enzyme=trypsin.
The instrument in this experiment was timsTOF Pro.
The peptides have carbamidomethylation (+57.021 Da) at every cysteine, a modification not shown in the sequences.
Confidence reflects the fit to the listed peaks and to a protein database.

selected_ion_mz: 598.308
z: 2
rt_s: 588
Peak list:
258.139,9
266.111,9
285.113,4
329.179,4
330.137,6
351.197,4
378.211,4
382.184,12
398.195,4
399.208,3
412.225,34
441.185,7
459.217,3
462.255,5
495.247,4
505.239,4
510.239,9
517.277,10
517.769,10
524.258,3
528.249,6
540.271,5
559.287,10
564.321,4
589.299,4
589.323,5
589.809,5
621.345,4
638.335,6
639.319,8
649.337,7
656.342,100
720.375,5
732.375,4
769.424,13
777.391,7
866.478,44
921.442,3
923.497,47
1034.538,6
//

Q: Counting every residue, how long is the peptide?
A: Its length is 11 residues.

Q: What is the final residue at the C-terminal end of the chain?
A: That is lysine (K).

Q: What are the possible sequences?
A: GSQGPLPFHQK
Estimated confidence: near certain

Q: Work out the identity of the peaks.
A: 412.225 = y3, 559.287 = y4, 656.342 = y5, 769.424 = y6, 866.478 = y7, 923.497 = y8, 462.255 = y8++, 330.137 = b4, 540.271 = b6, 921.442 = b9, 258.139 = y2-NH3, 639.319 = y5-NH3, 1034.538 = y9-NH3, 517.769 = y9-NH3++, 589.299 = precursor-H2O++, 382.184 = internal PFH, 510.239 = internal PFHQ, 720.375 = internal PLPFHQ